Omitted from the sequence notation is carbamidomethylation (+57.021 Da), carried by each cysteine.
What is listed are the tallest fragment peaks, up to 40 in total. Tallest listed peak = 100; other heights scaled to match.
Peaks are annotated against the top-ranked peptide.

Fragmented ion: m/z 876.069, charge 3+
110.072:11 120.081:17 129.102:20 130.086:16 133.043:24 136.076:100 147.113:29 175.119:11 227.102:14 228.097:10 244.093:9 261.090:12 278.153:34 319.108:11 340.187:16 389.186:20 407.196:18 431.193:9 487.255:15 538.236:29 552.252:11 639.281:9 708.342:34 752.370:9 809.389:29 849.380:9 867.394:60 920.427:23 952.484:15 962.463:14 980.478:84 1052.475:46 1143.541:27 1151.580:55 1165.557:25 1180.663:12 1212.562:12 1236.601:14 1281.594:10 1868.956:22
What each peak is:
y1	147.113
y2	278.153
y3	407.196
y4	538.236
y6	708.342
y7	809.389
y9	1052.475
y10	1165.557
y11	1236.601
b6	552.252
b7	639.281
b8	752.370
b9	867.394
b10	980.478
b11	1143.541
y1-H2O	129.102
y1-NH3	130.086
y3-H2O	389.186
y8-NH3	920.427
b9-H2O	849.380
b10-H2O	962.463
b12-H2O	1212.562
a10	952.484
internal DQ	244.093
internal ME	261.090
internal SCA	319.108
internal GLME	431.193
imm H	110.072
imm C(cam)	133.043
imm Y	136.076
Proposed peptide: AATNGHSIDIYSCALDQTGLMEMK
P(correct): 0.99
Not ruled out: none
PTMs: only the fixed ones
Molecular formula: C109H176N30O39S3
Monoisotopic mass: 2625.1873 Da
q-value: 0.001

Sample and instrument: The study's record names Spodoptera frugiperda and Trichoplusia ni. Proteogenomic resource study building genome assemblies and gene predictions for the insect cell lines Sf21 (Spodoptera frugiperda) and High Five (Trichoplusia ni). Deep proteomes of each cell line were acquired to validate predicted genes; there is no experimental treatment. Sample details: strain: Sf21; material: cells; extract: tryptic peptides, high pH reversed-phase prefractionated; method: MaxQuant Andromeda peak list, HCD FTMS. enzyme=trypsin. The peak lists were processed by MaxQuant, which moves fragments of known charge to their 1+ m/z.